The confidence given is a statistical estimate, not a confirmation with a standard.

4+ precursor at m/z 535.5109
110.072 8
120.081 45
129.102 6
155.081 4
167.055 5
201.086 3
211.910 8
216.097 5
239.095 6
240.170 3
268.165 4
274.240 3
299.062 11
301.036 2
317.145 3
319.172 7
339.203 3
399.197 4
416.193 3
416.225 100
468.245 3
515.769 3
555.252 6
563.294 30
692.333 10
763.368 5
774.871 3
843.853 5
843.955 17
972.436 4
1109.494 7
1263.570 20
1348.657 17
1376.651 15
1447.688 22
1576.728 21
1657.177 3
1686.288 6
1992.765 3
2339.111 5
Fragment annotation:
319.172 y3 +SRG
416.225 y4 +P
563.294 y5 +F
692.333 y6 +E
763.368 y7 +A
515.769 y10++ +PGI
216.097 b2 +TN
317.145 b3 +T
972.436 b9
1109.494 b10 +H
555.252 b10++
1263.570 b12 +PG
1376.651 b13 +I
1447.688 b14 +A
1576.728 b15 +E
399.197 y4-NH3
1348.657 a13
155.081 int(PG)
201.086 int(AE)
268.165 int(PGI)
339.203 int(PGIA)
468.245 int(PGIAE)
110.072 imm(H)
120.081 imm(F)
Proposed sequence: TNTKESSSHHPGIAEFPSRG (prob. 99%)
PTMs: none | Chemical formula: C90H139N29O32 | Mass error: +0.2 ppm | Bond coverage: 10 of 19 | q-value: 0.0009 | Order taken from the database: T1-N2, K4-H9, P11-G12, S18-G20

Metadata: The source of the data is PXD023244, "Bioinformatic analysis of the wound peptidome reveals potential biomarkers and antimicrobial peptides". Sample origin: Homo sapiens. Keep in mind that nobody digested this sample with a protease before measuring it.